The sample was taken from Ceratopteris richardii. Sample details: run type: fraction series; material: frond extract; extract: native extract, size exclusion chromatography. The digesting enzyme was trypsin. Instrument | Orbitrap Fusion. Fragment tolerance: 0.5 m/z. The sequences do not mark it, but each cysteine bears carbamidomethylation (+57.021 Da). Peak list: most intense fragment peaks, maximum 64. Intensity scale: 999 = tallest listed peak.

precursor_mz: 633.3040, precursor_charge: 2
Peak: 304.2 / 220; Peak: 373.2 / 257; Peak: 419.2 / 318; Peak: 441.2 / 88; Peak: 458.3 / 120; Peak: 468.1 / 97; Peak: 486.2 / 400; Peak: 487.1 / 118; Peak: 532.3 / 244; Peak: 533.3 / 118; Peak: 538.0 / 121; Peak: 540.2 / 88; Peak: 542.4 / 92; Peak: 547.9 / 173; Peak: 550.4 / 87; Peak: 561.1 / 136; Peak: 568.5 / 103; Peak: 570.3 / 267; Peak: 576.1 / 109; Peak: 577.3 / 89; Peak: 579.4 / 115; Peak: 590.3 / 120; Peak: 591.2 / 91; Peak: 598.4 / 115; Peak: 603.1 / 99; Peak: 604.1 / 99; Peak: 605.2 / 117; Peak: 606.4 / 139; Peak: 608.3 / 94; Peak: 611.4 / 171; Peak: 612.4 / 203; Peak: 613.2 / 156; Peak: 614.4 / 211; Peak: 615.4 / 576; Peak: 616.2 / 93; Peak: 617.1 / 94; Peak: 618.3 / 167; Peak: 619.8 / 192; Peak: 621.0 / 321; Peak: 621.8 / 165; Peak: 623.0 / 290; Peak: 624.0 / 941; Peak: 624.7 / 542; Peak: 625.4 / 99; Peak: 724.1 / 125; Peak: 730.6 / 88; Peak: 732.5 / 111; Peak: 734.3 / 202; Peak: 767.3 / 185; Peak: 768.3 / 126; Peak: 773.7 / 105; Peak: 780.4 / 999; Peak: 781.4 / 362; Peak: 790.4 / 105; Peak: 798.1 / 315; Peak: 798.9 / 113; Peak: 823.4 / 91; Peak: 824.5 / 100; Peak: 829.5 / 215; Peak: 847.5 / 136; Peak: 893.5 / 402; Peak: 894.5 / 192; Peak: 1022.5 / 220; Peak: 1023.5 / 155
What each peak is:
304.2	y2
419.2	y3
532.3	y4
780.4	y6
893.5	y7
1022.5	y8
373.2	b4
486.2	b5
734.3	b7
847.5	b8
829.5	b8-H2O
615.4	b6-H2O or y5-H2O
624.0	precursor-H2O++
487.1	b5 isotope
781.4	y6 isotope
894.5	y7 isotope
1023.5	y8 isotope
Ranked matches:
* DGAELFTIDER (near certain)
Chemical formula: C54H84N14O21; Theoretical neutral mass: 1264.5935 Da; Precursor error: -0.1 ppm; Matched intensity: 47%; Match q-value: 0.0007; Protein: NADP-dependent glyceraldehyde-3-phosphate dehydrogenase (KP509_04G012500, A0A8T2UXD0); Position in protein: 845-855; Species: Ceratopteris richardii; Measured neutral mass: 1264.593 Da; Order not fixed by the main ion series: D1-A3, F6-T7, E10-R11